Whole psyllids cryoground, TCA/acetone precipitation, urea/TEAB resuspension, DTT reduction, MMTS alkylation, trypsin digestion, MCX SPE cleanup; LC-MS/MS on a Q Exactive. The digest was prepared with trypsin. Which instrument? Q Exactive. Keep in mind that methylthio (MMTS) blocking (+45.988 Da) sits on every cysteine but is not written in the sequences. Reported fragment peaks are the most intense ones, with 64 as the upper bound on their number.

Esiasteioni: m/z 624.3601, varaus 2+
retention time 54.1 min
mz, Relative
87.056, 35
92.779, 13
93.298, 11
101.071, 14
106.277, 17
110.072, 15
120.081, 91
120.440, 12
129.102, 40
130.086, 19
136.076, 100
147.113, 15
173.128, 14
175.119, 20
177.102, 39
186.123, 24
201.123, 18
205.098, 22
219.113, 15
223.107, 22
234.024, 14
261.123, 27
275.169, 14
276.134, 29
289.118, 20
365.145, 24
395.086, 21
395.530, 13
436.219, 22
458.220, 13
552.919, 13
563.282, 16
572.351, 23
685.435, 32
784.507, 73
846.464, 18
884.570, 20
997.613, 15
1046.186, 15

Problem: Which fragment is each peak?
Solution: 87.056 -> immonium N | 136.076 -> immonium Y | 175.119 -> y1 | 223.107 -> a2 | 365.145 -> b3 | 563.282 -> b5 | 572.351 -> y5 | 685.435 -> y6 | 784.507 -> y7 | 997.613 -> y9

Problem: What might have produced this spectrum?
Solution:
1) YSNVVINLIGR | high, 99%

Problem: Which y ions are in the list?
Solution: y1, y5, y6, y7 and y9.

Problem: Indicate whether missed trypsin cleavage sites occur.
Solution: There are none.